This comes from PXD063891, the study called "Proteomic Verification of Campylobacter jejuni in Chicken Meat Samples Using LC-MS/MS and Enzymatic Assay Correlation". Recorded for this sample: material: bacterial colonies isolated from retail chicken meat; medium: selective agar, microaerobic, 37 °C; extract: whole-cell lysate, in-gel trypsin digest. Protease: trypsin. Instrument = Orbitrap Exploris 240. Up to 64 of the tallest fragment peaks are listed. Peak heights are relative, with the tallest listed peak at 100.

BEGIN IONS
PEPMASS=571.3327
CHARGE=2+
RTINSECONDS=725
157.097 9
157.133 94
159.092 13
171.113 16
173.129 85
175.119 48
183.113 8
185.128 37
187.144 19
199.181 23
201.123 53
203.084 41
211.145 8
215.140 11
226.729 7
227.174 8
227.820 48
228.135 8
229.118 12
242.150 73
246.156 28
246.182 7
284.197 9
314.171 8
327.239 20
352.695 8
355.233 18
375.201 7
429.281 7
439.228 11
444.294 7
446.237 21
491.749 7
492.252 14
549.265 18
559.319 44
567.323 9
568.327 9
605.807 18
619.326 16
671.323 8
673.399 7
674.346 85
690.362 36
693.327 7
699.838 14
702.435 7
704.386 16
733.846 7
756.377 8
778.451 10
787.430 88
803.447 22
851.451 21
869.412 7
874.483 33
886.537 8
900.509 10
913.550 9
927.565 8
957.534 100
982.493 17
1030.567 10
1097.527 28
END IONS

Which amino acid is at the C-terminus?
That is arginine (R).

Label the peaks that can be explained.
175.119 y1, 246.156 y2, 375.201 y3, 446.237 y4, 559.319 y5, 674.346 y6, 787.430 y7, 900.509 y8, 957.534 y9, 185.128 b2, 242.150 b3, 355.233 b4, 157.133 a2, 327.239 a4, 171.113 internal-LG, 199.181 internal-LI-CO, 201.123 internal-ID-CO, 227.174 internal-LI, 229.118 internal-ID, 284.197 internal-LGL, 314.171 internal-LAE

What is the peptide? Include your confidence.
ALGLIDLAEAR (99%)

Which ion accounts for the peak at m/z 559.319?
The signal at m/z 559.319 corresponds to y5, namely the last 5 residues (LAEAR), charge 1+.

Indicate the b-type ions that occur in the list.
b2, b3 and b4.

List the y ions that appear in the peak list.
y1, y2, y3, y4, y5, y6, y7, y8 and y9.